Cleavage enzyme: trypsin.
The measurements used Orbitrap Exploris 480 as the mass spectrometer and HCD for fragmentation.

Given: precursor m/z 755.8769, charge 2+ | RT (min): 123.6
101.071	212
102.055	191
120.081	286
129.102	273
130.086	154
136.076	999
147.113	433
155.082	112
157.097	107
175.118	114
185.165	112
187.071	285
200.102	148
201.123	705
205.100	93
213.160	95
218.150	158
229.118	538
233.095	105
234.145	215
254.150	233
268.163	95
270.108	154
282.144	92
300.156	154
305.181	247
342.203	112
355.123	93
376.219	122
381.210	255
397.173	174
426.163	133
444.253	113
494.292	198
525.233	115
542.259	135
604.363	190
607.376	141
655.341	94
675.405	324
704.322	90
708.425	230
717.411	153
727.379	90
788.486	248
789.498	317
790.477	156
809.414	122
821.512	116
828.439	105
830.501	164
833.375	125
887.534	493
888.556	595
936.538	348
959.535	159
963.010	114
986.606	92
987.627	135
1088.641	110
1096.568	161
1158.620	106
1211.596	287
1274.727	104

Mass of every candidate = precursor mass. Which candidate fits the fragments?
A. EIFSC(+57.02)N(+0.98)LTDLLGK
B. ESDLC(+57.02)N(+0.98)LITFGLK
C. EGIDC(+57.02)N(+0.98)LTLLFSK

Answer: C
b and y ions that find a matching peak: 1 for A, 1 for B and 12 for C.

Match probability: 0.99
Annotation:
102.055: a1
120.081: immonium F
129.102: y1-H2O
130.086: y1-NH3
147.113: y1
187.071: b2
234.145: y2
282.144: b3-H2O
300.156: b3
381.210: y3
397.173: b4-H2O
494.292: y4
607.376: y5
708.425: y6
821.512: y7
936.538: y8
1096.568: y9
1211.596: y10